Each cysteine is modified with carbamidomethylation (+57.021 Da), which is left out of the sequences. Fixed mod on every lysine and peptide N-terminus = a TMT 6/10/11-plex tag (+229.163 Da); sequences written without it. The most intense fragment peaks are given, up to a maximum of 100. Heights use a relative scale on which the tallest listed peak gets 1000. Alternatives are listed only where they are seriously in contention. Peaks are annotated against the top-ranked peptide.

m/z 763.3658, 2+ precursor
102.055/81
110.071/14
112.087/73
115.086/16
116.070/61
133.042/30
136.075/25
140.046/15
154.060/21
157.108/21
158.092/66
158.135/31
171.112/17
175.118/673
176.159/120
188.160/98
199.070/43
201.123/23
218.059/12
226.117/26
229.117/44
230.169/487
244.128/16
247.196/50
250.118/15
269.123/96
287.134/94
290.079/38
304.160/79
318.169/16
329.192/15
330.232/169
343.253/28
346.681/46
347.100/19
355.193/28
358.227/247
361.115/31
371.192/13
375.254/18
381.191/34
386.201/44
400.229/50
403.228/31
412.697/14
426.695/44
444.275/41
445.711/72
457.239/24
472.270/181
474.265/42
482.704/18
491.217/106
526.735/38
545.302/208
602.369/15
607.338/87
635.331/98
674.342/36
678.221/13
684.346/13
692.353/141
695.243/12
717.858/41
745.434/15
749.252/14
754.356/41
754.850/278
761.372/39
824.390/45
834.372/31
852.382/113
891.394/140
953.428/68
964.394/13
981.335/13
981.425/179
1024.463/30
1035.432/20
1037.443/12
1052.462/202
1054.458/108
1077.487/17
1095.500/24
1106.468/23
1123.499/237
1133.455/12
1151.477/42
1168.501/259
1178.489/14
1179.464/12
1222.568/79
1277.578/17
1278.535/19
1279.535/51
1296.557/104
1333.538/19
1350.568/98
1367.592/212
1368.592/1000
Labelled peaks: [(102.055, "imm(E)"), (112.087, "imm(R-NH3)"), (133.042, "imm(C(cam))"), (136.075, "imm(Y)"), (157.108, "y1-H2O"), (158.092, "y1-NH3"), (171.112, "AV internal"), (175.118, "y1"), (201.123, "VE-CO internal"), (218.059, "GC internal"), (229.117, "VE internal"), (230.169, "cleaved tag"), (287.134, "y2-NH3"), (290.079, "CE internal"), (304.160, "y2"), (330.232, "a1"), (347.100, "GCE internal"), (358.227, "b1"), (361.115, "CEA internal"), (371.192, "EAAV internal"), (386.201, "y3-NH3"), (403.228, "y3"), (444.275, "a2"), (457.239, "y4-NH3"), (472.270, "b2"), (474.265, "y4"), (545.302, "y5"), (607.338, "a3"), (635.331, "b3"), (674.342, "y6"), (692.353, "b4"), (754.356, "precursor-H2O 2+"), (754.850, "precursor-NH3 2+"), (824.390, "a5"), (834.372, "y7"), (852.382, "b5"), (891.394, "y8"), (953.428, "a6"), (964.394, "b6-NH3"), (981.425, "b6"), (1024.463, "a7"), (1035.432, "b7-NH3"), (1052.462, "b7"), (1054.458, "y9"), (1095.500, "a8"), (1106.468, "b8-NH3"), (1123.499, "b8"), (1151.477, "y10-NH3"), (1168.501, "y10"), (1222.568, "b9")]
Rank 1: QNYGCEAAVER
Chance of being right: 99%
Formula: C60[13C]4H101N18[15N]O22S | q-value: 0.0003 | Protein match: Complement component C3 (NvC3-1, B9X080) | Position in protein: 654-664 | Organism: Nematostella vectensis

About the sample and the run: Material from Nematostella vectensis was analysed. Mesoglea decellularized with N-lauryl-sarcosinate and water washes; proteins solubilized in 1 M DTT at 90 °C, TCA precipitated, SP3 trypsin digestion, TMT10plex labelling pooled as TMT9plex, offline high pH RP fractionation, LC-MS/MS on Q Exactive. The sample: material: decellularized mesoglea (extracellular matrix). Enzyme: trypsin. The spectra were recorded on Q Exactive.